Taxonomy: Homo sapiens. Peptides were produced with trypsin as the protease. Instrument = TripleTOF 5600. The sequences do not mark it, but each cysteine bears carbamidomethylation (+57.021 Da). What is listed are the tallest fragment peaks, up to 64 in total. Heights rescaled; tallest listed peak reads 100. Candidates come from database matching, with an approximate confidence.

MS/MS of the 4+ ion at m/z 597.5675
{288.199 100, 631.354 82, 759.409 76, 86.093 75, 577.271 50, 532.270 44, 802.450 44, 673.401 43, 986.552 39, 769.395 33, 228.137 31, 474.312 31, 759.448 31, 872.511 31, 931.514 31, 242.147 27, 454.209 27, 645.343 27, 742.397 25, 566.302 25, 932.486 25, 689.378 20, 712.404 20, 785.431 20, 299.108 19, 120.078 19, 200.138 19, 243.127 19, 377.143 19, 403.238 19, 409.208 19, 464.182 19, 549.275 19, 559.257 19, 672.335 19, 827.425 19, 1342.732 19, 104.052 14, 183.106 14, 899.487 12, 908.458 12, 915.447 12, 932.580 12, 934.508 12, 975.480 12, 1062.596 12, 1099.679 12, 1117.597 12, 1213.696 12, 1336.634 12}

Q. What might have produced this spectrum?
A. FDNSLINQIENLNIQVEDIR
Assignment confidence: very high, 99%

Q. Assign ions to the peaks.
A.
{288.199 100 [y2], 631.354 82 [y5], 759.409 76 [y6], 86.093 75 [none], 577.271 50 [b5], 532.270 44 [y4], 802.450 44 [none], 673.401 43 [none], 986.552 39 [y8], 769.395 33 [none], 228.137 31 [internal IN], 474.312 31 [none], 759.448 31 [none], 872.511 31 [y7], 931.514 31 [none], 242.147 27 [none], 454.209 27 [none], 645.343 27 [none], 742.397 25 [y6-NH3], 566.302 25 [none], 932.486 25 [b8], 689.378 20 [none], 712.404 20 [none], 785.431 20 [none], 299.108 19 [none], 120.078 19 [immonium F], 200.138 19 [none], 243.127 19 [none], 377.143 19 [b3], 403.238 19 [y3], 409.208 19 [none], 464.182 19 [b4], 549.275 19 [a5], 559.257 19 [b5-H2O], 672.335 19 [b6-H2O], 827.425 19 [none], 1342.732 19 [y11], 104.052 14 [none], 183.106 14 [none], 899.487 12 [none], 908.458 12 [none], 915.447 12 [b8-NH3], 932.580 12 [none], 934.508 12 [none], 975.480 12 [none], 1062.596 12 [none], 1099.679 12 [none], 1117.597 12 [none], 1213.696 12 [y10], 1336.634 12 [none]}

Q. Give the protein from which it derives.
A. Lysyl oxidase homolog 2 (LOXL2, Q9Y4K0), residues 168 to 187.

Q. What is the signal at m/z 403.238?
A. Ion: y3. m/z: 403.238. Corresponds to the last 3 residues (DIR), charge 1+.